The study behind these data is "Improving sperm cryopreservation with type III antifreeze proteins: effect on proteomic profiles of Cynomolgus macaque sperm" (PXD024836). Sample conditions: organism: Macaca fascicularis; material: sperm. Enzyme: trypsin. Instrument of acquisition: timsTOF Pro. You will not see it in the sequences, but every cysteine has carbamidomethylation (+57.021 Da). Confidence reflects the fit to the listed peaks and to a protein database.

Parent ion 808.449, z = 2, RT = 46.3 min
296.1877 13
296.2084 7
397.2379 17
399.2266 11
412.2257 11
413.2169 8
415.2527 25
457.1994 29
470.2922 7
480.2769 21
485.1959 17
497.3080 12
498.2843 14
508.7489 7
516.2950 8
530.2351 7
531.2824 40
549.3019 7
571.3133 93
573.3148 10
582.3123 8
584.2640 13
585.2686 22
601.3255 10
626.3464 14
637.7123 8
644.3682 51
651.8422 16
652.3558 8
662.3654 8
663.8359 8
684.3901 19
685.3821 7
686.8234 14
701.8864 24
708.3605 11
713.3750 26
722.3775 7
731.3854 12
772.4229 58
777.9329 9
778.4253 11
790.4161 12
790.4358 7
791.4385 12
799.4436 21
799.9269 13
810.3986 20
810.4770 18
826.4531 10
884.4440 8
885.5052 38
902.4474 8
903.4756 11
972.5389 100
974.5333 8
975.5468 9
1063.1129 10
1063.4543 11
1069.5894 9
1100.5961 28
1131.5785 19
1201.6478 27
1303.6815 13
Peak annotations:
531.2824 y(4)
644.3682 y(5) +L
772.4229 y(6) +Q
885.5052 y(7) +L
1100.5961 y(9) +QS
1201.6478 y(10) +T
601.3255 y(10)^2+
651.8422 y(11)^2+ +T
415.2527 b(4)
516.2950 b(5) +T
731.3854 b(7) +QS
972.5389 b(9) +LQ
397.2379 b(4)-18
498.2843 b(5)-18
626.3464 b(6)-18
713.3750 b(7)-18
826.4531 b(8)-18
799.4436 precursor-18^2+
799.9269 precursor-17^2+
Proposed sequence: LTVTTQSLQLENLR
Match confidence: very high
Calculated mass: 1614.8941 Da | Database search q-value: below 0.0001